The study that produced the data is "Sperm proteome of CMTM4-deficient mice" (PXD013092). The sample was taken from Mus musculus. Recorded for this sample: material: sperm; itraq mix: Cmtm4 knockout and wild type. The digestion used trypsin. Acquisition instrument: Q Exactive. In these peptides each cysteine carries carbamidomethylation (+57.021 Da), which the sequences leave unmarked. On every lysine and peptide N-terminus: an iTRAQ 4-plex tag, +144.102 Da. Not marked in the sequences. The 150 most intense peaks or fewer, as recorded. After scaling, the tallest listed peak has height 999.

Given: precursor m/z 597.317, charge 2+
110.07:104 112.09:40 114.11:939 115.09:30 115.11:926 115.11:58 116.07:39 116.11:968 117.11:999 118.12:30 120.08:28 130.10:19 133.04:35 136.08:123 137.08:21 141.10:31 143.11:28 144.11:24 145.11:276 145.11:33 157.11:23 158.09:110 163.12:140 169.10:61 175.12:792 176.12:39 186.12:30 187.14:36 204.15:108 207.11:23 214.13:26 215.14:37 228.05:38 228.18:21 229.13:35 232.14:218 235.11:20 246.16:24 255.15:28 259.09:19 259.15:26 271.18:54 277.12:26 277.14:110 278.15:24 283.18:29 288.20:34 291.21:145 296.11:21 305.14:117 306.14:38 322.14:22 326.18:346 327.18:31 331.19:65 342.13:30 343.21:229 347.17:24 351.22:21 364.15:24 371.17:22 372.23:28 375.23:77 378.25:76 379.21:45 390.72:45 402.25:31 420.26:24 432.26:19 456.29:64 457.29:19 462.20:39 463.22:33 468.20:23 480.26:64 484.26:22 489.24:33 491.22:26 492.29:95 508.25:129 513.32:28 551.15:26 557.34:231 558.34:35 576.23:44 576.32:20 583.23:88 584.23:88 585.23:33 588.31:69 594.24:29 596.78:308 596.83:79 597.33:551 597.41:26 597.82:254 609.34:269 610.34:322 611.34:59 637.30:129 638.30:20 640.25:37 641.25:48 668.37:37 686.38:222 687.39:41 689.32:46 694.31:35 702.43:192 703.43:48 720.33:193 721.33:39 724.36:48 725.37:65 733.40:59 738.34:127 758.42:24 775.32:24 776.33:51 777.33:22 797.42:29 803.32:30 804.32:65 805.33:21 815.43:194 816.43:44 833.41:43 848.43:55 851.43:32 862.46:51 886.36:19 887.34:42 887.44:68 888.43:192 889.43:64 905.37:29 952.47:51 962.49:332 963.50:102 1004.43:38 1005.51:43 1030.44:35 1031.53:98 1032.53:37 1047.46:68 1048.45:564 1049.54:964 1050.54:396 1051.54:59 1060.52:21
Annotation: y(1) = 175.12; y(2) = 246.16; y(3) = 343.21; y(4) = 456.29; y(5) = 557.34; y(6) = 686.38; y(7) = 815.43; y(8) = 962.49; b(1) = 232.14; b(2) = 379.21; b(3) = 508.25; b(4) = 637.30; b(5) = 738.34; b(6) = 851.43; y(1)-H2O = 157.11; y(1)-NH3 = 158.09; y(2)-NH3 = 229.13; y(3)-NH3 = 326.18; y(6)-H2O = 668.37; y(7)-H2O = 797.42; b(5)-H2O = 720.33; b(6)-H2O = 833.41; a(1) = 204.15; a(2) = 351.22; a(3) = 480.26; precursor-H2O(2+) = 588.31; immonium R-NH3 = 112.09; immonium F = 120.08; whole tag = 145.11; reporter ion = 114.11; reporter ion = 115.11; reporter ion = 115.11; reporter ion = 116.11; reporter ion = 117.11; reporter ion M+1 = 118.12; y(1) M+1 = 176.12; y(3)-NH3 M+1 = 327.18; y(4) M+1 = 457.29; y(5) M+1 = 558.34; b(4) M+1 = 638.30; y(6) M+1 = 687.39; b(5)-H2O M+1 = 721.33; y(7) M+1 = 816.43; y(8) M+1 = 963.50
Best candidate: SFEETIPAR
Assignment confidence: secure
Elemental formula: C50[13C]3H84N13[15N]O17 | Cleavages seen: 8 of 8